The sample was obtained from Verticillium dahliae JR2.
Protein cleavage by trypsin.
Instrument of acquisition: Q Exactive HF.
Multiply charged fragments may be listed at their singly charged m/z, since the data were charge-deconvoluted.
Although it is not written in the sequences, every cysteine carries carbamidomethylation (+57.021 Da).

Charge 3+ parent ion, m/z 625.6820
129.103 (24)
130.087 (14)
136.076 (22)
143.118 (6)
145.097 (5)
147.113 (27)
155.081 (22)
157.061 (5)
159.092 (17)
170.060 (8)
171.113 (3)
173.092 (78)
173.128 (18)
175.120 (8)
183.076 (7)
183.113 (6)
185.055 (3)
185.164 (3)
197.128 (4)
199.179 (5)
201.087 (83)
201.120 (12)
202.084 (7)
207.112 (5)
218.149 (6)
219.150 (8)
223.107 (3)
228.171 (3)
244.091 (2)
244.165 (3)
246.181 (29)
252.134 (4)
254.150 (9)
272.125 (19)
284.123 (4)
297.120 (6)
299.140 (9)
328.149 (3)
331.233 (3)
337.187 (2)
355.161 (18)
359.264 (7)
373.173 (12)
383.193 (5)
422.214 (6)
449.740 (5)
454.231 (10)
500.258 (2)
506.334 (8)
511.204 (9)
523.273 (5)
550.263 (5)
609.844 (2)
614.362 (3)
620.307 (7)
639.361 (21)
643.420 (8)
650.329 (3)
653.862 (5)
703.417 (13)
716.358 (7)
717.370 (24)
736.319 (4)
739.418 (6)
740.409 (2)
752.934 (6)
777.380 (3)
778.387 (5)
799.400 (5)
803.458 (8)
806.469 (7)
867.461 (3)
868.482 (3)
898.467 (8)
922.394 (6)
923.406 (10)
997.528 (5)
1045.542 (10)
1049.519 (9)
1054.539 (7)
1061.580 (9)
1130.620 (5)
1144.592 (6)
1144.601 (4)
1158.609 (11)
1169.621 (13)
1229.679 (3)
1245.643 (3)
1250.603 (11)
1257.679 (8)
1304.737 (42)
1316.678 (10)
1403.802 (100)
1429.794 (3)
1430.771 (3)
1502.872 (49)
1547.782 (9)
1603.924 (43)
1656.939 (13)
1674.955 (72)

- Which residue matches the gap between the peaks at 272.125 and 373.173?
  Observed 101.048, residue mass 101.048, matched to threonine (T).

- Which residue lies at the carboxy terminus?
  Lysine [K].

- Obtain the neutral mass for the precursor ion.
  1874.024 Da, found by subtracting 1.00728 from the m/z and multiplying the difference by 3.

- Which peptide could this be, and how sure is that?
  - AEATVVSRPGSGSAVFIVK: 0.99

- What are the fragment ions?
  147.113 → y(1)+
246.181 → y(2)+
359.264 → y(3)+
506.334 → y(4)+
1304.737 → y(13)+
1403.802 → y(14)+
1502.872 → y(15)+
1603.924 → y(16)+
1674.955 → y(17)+
201.087 → b(2)+
272.125 → b(3)+
373.173 → b(4)+
129.103 → y(1)-H2O+
130.087 → y(1)-NH3+
228.171 → y(2)-H2O+
1656.939 → y(17)-H2O+
183.076 → b(2)-H2O+
355.161 → b(4)-H2O+
454.231 → b(5)-H2O+
173.092 → a(2)+
143.118 → internal-AV-CO
155.081 → internal-PG
171.113 → internal-AV
202.084 → internal-GSG

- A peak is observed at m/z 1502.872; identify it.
  Ion: y(15)+. m/z: 1502.872. Corresponds to the last 15 residues (VVSRPGSGSAVFIVK), charge 1+.

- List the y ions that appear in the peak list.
  y1, y2, y3, y4, y13, y14, y15, y16 and y17.